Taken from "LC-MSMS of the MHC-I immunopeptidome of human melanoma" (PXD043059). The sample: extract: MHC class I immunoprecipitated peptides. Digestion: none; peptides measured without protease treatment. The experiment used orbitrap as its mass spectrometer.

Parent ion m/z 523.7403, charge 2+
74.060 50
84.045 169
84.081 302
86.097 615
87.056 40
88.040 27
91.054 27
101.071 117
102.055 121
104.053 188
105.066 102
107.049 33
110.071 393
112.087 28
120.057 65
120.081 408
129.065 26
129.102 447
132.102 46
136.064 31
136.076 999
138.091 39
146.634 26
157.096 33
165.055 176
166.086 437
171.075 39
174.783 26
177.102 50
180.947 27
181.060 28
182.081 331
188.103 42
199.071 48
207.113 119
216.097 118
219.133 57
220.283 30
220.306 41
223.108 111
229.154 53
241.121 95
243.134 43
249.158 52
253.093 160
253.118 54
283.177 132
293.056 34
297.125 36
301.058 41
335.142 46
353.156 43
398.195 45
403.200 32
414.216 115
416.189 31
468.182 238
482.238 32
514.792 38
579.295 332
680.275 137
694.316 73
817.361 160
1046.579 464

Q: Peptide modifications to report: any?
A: Nope.

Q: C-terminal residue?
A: The residue is phenylalanine (F).

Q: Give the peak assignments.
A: 166.086 is y1, 297.125 is y2, 482.238 is y4, 579.295 is y5, 694.316 is y6, 416.189 is y7^2, 216.097 is b2, 353.156 is b3, 468.182 is b4, 199.071 is b2-17, 335.142 is b3-18, 188.103 is a2, 283.177 is int(PGK), 414.216 is int(PGKM), 84.045 is Q-17 immonium, 84.081 is K-17 immonium, 88.040 is D immonium, 101.071 is Q immonium, 104.053 is M immonium, 110.071 is H immonium, 120.081 is F immonium

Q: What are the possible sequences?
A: SQHDPGKMF [0.99]

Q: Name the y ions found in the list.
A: y1, y2, y4, y5, y6 and y7.

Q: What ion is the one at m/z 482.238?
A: The identity of the m/z 482.238 peak is y4: the last 4 residues (GKMF), charge 1+.

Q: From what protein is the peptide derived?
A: RNA-binding protein Musashi homolog 2 (MSI2, Q96DH6), residues 16 to 24.